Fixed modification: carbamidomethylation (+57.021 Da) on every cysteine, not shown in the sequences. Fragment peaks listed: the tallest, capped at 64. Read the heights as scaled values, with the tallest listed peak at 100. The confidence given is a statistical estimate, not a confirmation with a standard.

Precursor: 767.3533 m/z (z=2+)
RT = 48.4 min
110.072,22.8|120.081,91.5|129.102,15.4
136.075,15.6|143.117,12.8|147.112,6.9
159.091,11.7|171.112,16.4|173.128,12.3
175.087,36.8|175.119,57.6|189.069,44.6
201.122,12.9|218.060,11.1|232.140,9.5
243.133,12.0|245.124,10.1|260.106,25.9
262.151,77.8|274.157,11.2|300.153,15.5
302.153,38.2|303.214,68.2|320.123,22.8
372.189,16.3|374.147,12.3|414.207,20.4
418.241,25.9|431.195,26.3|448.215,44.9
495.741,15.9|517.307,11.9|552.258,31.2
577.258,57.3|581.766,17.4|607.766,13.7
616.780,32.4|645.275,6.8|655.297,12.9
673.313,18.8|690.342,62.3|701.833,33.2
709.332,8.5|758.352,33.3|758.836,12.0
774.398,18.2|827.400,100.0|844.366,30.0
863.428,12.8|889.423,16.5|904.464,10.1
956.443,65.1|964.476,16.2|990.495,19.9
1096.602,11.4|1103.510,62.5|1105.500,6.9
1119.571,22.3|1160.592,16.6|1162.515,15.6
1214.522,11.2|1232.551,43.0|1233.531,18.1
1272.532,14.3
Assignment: MGIEFEHIEGESR, 0.99
Mods: none | Molecular formula: C65H100N18O23S | Monoisotopic mass: 1532.6929 Da | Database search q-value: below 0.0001 | From protein: Arginine--tRNA ligase (argS, Q1D785) | Position in protein: 248-260 | Species: Myxococcus xanthus | Neutral mass: 1532.692 Da
Peak assignments: 827.400 = y7 | 120.081 = imm. F | 262.151 = y2 | 956.443 = y8 | 1103.510 = y9 | 690.342 = y6 | 175.119 = y1 | 577.258 = y5 | 448.215 = y4 | 189.069 = b2 | 1232.551 = y10 | 302.153 = b3 | 758.352 = parent-H2O++ | 701.833 = y12++ | 616.780 = y10++ | 552.258 = y9++ | 844.366 = b7 | 431.195 = b4 | 110.072 = imm. H | 414.207 = y7++ | 171.112 = int GI | 300.153 = int GIE | 143.117 = int GI-CO | 758.836 = parent-NH3++ | 243.133 = int IE | 274.157 = a3 | 245.124 = y2-NH3

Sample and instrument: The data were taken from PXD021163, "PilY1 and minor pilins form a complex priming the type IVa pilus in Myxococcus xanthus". Sample source (organism): Myxococcus xanthus DK 1622. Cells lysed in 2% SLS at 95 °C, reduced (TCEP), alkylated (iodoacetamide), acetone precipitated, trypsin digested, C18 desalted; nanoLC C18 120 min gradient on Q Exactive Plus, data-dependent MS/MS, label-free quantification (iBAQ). The sample: strain: DK1622 derivative. Digestion was done with trypsin.